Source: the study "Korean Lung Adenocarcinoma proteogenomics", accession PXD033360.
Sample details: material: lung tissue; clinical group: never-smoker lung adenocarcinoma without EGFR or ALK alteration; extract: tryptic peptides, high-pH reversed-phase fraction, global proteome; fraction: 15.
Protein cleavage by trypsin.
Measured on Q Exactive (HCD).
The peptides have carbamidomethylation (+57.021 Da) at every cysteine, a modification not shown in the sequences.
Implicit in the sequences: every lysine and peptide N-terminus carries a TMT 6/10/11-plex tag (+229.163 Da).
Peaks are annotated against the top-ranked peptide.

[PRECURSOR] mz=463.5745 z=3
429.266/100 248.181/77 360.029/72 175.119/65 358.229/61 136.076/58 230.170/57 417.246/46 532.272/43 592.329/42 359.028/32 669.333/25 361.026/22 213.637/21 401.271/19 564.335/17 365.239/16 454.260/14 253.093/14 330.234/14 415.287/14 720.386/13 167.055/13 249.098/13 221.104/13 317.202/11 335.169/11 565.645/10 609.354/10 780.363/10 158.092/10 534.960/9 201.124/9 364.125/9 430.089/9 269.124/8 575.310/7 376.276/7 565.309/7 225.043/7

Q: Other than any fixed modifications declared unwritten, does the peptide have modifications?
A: Nope.

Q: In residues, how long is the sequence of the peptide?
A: A total of 9 residues.

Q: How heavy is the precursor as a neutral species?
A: It comes to 1387.702 Da, via (m/z − 1.00728) × 3.

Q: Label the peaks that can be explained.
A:
| m/z | ion |
|---|---|
| 175.12 | y1 +R |
| 417.25 | y3 +LE |
| 532.27 | y4 +D |
| 669.33 | y5 +H |
| 335.17 | y5 2+ |
| 358.23 | b1 +Q |
| 429.27 | b2 +A |
| 592.33 | b3 +Y |
| 720.39 | b4 +Q |
| 158.09 | y1-NH3 |
| 780.36 | y6-NH3 |
| 330.23 | a1 |
| 401.27 | a2 |
| 564.34 | a3 |
| 253.09 | internal-HD |
| 136.08 | immonium Y |
| 230.17 | cleaved tag |

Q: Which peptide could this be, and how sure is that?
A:
#1 QAYQHDLER [0.99]